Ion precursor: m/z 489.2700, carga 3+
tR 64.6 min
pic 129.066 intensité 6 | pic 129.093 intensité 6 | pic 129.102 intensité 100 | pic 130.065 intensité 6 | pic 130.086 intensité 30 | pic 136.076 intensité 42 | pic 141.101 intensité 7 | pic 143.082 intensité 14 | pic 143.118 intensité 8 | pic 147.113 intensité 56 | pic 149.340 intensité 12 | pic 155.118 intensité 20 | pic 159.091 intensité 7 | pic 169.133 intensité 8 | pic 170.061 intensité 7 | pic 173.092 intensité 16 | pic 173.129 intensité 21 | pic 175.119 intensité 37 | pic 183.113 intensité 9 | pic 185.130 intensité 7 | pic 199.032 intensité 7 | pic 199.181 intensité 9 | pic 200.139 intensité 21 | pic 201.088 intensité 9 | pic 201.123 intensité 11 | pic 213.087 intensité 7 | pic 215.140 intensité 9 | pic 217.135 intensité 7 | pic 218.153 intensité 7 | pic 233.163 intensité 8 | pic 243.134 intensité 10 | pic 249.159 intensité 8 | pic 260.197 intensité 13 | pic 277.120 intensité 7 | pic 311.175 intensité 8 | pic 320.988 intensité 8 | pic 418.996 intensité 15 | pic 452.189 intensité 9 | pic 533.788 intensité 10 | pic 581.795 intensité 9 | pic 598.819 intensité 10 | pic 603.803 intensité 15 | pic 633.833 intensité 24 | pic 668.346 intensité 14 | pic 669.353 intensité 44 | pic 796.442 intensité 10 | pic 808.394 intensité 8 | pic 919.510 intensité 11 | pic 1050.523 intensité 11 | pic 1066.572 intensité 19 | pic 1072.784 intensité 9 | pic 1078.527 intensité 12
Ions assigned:
y1: 147.113
y2: 260.197
y7: 919.510
y8: 1066.572
y8 2+: 533.788
y10 2+: 633.833
y11 2+: 669.353
b2: 200.139
b7: 808.394
b9: 1078.527
b10 2+: 603.803
y1-H2O: 129.102
y1-NH3: 130.086
b2-NH3: 183.113
Top candidate: KAAEFNFRNQLK (confidence 99%)
Modified residues: none; Chemical formula: C66H104N20O18; Calculated mass: 1464.7837 Da; Precursor mass error: +3.0 ppm; Matched intensity: 47%; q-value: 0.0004; Order not shown by the fragments: A3-E4, N6-F7, R8-N9

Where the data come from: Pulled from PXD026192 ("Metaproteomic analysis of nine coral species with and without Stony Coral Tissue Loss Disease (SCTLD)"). Sample details: organism: Pseudodiploria strigosa; material: coral nubbin (tissue with skeleton). The digesting enzyme was trypsin. Measured on Orbitrap Fusion Lumos.